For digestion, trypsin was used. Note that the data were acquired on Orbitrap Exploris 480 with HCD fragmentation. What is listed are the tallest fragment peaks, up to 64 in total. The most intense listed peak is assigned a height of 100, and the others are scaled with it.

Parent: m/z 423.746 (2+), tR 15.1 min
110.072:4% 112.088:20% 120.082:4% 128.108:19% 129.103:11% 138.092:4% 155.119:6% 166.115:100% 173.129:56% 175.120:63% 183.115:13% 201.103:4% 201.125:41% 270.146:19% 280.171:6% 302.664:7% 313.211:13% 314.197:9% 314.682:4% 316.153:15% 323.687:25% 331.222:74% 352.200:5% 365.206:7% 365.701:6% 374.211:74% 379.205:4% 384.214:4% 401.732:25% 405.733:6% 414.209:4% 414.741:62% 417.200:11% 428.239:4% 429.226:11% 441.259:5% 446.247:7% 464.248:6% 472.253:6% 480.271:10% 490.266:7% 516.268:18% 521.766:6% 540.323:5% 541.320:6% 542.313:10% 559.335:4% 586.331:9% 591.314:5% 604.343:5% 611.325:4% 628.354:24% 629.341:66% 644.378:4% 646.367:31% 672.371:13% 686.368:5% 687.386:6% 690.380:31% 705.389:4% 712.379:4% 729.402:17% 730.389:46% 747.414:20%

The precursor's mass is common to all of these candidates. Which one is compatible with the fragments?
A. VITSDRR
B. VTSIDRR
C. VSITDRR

Result: B, VTSIDRR. A count of matched b and y ions gives 7 for A, 12 for B and 7 for C.

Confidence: 99%
Fragment annotation:
  112.088 R-NH3 immonium
  173.129 a_2
  175.120 y_1
  183.115 b_2-H2O
  201.125 b_2
  270.146 b_3-H2O
  280.171 y_4++
  313.211 y_2-H2O
  314.197 y_2-NH3
  314.682 y_5-H2O++
  316.153 int(SID)
  323.687 y_5++
  331.222 y_2
  365.206 y_6-H2O++
  365.701 y_6-NH3++
  374.211 y_6++
  414.741 parent-H2O++
  417.200 int(TSID)
  428.239 y_3-H2O
  429.226 y_3-NH3
  446.247 y_3
  472.253 int(SIDR)
  516.268 b_5
  541.320 y_4-H2O
  542.313 y_4-NH3
  559.335 y_4
  628.354 y_5-H2O
  629.341 y_5-NH3
  644.378 a_6
  646.367 y_5
  672.371 b_6
  729.402 y_6-H2O
  730.389 y_6-NH3
  747.414 y_6